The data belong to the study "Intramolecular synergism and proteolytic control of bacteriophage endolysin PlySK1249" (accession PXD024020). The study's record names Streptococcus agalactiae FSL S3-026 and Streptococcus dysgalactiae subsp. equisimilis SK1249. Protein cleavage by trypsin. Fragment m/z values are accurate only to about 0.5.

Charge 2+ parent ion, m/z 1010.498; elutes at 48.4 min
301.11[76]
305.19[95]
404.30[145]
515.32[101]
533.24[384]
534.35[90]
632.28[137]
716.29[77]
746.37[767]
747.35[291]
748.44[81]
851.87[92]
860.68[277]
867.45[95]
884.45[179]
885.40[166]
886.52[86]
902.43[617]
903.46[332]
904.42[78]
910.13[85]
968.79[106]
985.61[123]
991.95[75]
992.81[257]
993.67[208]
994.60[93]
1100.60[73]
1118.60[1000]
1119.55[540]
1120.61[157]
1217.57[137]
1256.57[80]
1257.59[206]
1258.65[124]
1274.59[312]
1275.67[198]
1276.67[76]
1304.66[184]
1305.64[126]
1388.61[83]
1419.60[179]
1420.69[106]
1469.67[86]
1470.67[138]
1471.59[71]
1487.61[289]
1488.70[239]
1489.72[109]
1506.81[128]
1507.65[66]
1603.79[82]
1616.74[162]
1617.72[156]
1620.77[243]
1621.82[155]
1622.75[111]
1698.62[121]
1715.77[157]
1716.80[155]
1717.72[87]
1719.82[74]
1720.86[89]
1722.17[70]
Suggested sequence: NSVVNSDSVTDGVNVEVGTK [0.99]
Mods: none
Calculated mass: 2018.9756 Da
Bonds covered: 13 of 19
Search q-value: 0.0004
Stretches of unproven order: N1-S2, T10-V13, G18-K20
What each peak is:
1118.60	y_11
746.37	y_7
902.43	b_9 or y_9
1119.55	y_11 13C
533.24	y_5
1274.59	b_13
747.35	y_7 13C
1487.61	b_15
860.68	y_17++
1620.77	y_16
1257.59	b_13-NH3
1275.67	b_13 13C
1304.66	y_13
884.45	y_9-H2O or b_9-H2O
1419.60	y_14
1616.74	b_16
1715.77	b_17
1617.72	b_16 13C
1621.82	y_16 13C
1716.80	b_17 13C
404.30	y_4
1470.67	b_15-NH3
1217.57	y_12
632.28	y_6
1506.81	y_15
1305.64	y_13 13C
1258.65	b_13-NH3 13C
1420.69	y_14 13C
515.32	y_5-H2O
305.19	y_3
534.35	y_5 13C
1720.86	y_17 13C
1469.67	b_15-H2O
910.13	y_18++
1388.61	b_14
1603.79	y_16-NH3
1256.57	b_13-H2O
716.29	b_7
301.11	b_3
1719.82	y_17
1471.59	b_15-NH3 13C
1507.65	y_15 13C